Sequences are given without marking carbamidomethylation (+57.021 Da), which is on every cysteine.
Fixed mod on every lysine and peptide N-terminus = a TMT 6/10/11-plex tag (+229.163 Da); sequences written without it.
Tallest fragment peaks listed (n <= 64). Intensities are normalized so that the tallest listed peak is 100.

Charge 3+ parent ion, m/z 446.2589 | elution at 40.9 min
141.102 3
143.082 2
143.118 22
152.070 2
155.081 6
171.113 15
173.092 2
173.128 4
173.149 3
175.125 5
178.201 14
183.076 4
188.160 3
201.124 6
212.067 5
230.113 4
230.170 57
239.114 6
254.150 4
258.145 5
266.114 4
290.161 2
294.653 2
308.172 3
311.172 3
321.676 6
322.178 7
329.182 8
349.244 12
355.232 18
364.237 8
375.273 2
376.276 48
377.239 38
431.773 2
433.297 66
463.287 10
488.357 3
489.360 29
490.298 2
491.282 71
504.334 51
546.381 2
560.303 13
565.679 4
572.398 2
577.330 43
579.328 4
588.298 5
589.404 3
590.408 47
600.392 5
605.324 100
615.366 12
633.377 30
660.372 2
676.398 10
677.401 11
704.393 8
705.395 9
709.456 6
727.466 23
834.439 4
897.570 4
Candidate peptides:
1) FNNVEAGK (0.99)
Mods: only the fixed ones; Error: -0.3 ppm; Explained intensity: 61%; Bonds covered: 7 of 7; From protein: Hydroxymethylglutaryl-CoA synthase, mitochondrial (Hmgcs2, P54869); Protein positions: 76-83; Precursor neutral mass: 1335.755 Da; Stretches of unproven order: none
Peak identities:
141.102 3 n/a
143.082 2 n/a
143.118 22 n/a
152.070 2 n/a
155.081 6 n/a
171.113 15 n/a
173.092 2 n/a
173.128 4 n/a
173.149 3 n/a
175.125 5 n/a
178.201 14 n/a
183.076 4 n/a
188.160 3 n/a
201.124 6 n/a
212.067 5 n/a
230.113 4 n/a
230.170 57 tag ion
239.114 6 n/a
254.150 4 n/a
258.145 5 n/a
266.114 4 n/a
290.161 2 n/a
294.653 2 n/a
308.172 3 n/a
311.172 3 n/a
321.676 6 n/a
322.178 7 n/a
329.182 8 n/a
349.244 12 a1
355.232 18 n/a
364.237 8 n/a
375.273 2 n/a
376.276 48 y1
377.239 38 b1
431.773 2 n/a
433.297 66 y2
463.287 10 a2
488.357 3 n/a
489.360 29 n/a
490.298 2 n/a
491.282 71 b2
504.334 51 y3
546.381 2 n/a
560.303 13 n/a
565.679 4 n/a
572.398 2 n/a
577.330 43 a3
579.328 4 n/a
588.298 5 b3-NH3
589.404 3 n/a
590.408 47 n/a
600.392 5 n/a
605.324 100 b3
615.366 12 y4-H2O
633.377 30 y4
660.372 2 n/a
676.398 10 a4
677.401 11 n/a
704.393 8 b4
705.395 9 n/a
709.456 6 n/a
727.466 23 n/a
834.439 4 n/a
897.570 4 n/a

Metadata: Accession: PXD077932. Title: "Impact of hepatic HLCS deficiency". Sample from Mus musculus. Recorded for this sample: run type: fraction series; material: liver; genotype: Hlcs floxed; time: 24 h fasted; tmt mix: eGFP-injected control and iCre-injected Hlcs liver knockout; fraction: 5. Digestion: trypsin. Fragmentation: HCD; instrument: Orbitrap Fusion Lumos.